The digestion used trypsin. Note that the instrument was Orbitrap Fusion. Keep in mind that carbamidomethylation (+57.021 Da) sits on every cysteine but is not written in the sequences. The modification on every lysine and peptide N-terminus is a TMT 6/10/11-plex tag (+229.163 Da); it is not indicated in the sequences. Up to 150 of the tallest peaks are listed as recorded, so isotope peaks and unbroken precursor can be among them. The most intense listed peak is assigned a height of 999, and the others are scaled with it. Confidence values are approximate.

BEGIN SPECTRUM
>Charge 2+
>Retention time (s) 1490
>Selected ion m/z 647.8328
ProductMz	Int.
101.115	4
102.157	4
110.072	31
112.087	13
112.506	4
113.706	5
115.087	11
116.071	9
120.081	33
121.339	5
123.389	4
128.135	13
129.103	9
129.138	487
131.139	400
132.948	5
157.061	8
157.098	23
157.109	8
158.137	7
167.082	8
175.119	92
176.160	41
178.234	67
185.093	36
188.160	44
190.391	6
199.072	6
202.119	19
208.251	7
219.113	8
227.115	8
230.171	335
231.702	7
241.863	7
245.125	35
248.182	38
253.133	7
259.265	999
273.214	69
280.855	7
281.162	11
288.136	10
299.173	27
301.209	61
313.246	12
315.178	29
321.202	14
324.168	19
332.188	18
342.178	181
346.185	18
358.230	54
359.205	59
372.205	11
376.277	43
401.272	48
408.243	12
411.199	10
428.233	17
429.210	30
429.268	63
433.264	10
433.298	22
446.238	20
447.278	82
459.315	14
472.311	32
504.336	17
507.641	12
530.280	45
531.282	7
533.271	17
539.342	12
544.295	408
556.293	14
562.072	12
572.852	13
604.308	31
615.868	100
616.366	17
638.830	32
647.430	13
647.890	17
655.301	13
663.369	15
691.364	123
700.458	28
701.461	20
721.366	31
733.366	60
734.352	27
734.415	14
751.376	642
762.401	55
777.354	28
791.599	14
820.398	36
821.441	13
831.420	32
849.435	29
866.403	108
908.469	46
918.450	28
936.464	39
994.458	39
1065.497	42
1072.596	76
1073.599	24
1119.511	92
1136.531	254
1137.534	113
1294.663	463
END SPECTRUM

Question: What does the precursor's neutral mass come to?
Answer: Multiplying (m/z − 1.00728) by 2 gives a neutral mass of 1293.651 Da.

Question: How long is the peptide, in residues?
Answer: Residues: 11.

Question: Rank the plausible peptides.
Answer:
  AGAN[+0.9840]FASSPSR, confident, 99%

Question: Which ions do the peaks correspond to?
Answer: y1+ (175.119) | y3+ (359.205) | y4+ (446.238) | y5+ (533.271) | y6+ (604.308) | y7+ (751.376) | y8+ (866.403) | y10+ (994.458) | b1+ (301.209) | b2+ (358.230) | b3+ (429.268) | b4+ (544.295) | b5+ (691.364) | b6+ (762.401) | b7+ (849.435) | b8+ (936.464) | y1-H2O+ (157.109) | y2-NH3+ (245.125) | y3-NH3+ (342.178) | y4-NH3+ (429.210) | y7-H2O+ (733.366) | y7-NH3+ (734.352) | b7-H2O+ (831.420) | b8-H2O+ (918.450) | a1+ (273.214) | a3+ (401.272) | a5+ (663.369) | a7+ (821.441) | a8+ (908.469) | parent-H2O++ (638.830) | parent+ (1294.663) | SP-CO internal (157.098) | SP-H2O internal (167.082) | SP internal (185.093) | FA internal (219.113) | imm. R-NH3 (112.087) | imm. F (120.081) | intact tag (230.171) | reporter (128.135) | reporter (129.138) | reporter (131.139)

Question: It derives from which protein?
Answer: Sporulation-specific protease YabG (yabG, P37548), residues 222 to 232.

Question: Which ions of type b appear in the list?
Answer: b1, b2, b3, b4, b5, b6, b7 and b8.